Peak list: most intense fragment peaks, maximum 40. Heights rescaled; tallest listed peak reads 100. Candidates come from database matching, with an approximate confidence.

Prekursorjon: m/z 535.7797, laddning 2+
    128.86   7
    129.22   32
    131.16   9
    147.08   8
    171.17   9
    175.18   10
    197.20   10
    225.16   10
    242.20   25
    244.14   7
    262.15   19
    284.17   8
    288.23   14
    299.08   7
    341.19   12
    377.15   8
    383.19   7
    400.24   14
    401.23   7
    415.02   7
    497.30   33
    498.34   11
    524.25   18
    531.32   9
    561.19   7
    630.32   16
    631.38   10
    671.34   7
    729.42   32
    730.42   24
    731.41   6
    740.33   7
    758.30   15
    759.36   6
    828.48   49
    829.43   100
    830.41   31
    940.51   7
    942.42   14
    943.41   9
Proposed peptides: {"KIASFFDDK": 0.99}
PTMs: none
Calculated monoisotopic mass: 1069.5444 Da
Mass error: +0.4 ppm
Neutral mass: 1069.545 Da
Order taken from the database: none
Identified fragments:
    128.86   7 ?
    129.22   32 y1-H2O
    131.16   9 ?
    147.08   8 y1
    171.17   9 ?
    175.18   10 ?
    197.20   10 ?
    225.16   10 b2-NH3
    242.20   25 b2
    244.14   7 y2-H2O
    262.15   19 y2
    284.17   8 ?
    288.23   14 ?
    299.08   7 ?
    341.19   12 ?
    377.15   8 y3
    383.19   7 b4-NH3
    400.24   14 b4
    401.23   7 ?
    415.02   7 ?
    497.30   33 ?
    498.34   11 ?
    524.25   18 y4
    531.32   9 ?
    561.19   7 ?
    630.32   16 ?
    631.38   10 ?
    671.34   7 y5
    729.42   32 ?
    730.42   24 ?
    731.41   6 ?
    740.33   7 y6-H2O
    758.30   15 y6
    759.36   6 y6 isotope
    828.48   49 ?
    829.43   100 y7
    830.41   31 y7 isotope
    940.51   7 ?
    942.42   14 y8
    943.41   9 y8 isotope

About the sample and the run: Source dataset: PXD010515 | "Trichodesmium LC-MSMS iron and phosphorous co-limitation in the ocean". Source organism: Trichodesmium erythraeum IMS101. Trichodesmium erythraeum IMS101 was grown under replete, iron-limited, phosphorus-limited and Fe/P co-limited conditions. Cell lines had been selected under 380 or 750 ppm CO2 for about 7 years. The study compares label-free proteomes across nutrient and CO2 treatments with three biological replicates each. Sample details: strain: IMS101. Proteins were cut into peptides with trypsin. The instrument was Orbitrap Fusion. Fragment tolerance: 0.5 m/z.